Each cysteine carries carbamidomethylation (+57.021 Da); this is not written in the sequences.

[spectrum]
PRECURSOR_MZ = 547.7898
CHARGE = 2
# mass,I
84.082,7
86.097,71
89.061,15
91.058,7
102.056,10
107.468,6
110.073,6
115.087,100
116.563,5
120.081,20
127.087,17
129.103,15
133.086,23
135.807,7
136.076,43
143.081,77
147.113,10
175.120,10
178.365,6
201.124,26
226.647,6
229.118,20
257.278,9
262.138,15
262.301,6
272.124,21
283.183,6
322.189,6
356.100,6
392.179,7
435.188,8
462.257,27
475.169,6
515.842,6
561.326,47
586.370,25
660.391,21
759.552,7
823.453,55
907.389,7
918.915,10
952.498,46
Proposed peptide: (carb)-VEYVVSLDK (prob. 80%)
Observed mass: 1093.565 Da
Fragment annotation: 84.082 K-NH3 immonium, 86.097 L/I immonium, 102.056 E immonium, 115.087 a1, 129.103 y1-H2O, 136.076 Y immonium, 143.081 b1, 147.113 y1, 201.124 SL internal, 229.118 LD internal, 262.138 y2, 272.124 b2, 322.189 y6-NH3^2+, 392.179 EYV internal, 435.188 b3, 462.257 y4, 561.326 y5, 660.391 y6, 823.453 y7, 952.498 y8

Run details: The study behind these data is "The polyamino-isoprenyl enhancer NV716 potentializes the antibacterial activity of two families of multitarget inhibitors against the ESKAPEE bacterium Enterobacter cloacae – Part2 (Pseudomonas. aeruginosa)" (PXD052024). The sample was sourced from Pseudomonas aeruginosa BWHPSA046. Conditions of this sample: strain: PAO1; material: total cell lysate; extract: streptavidin enrichment of desthiobiotin-clicked proteins. The proteins underwent trypsin digestion. Mass spectrometer used: Q Exactive Plus. These are deconvoluted peaks, so an ion of higher charge, the precursor included, can appear at its 1+ m/z.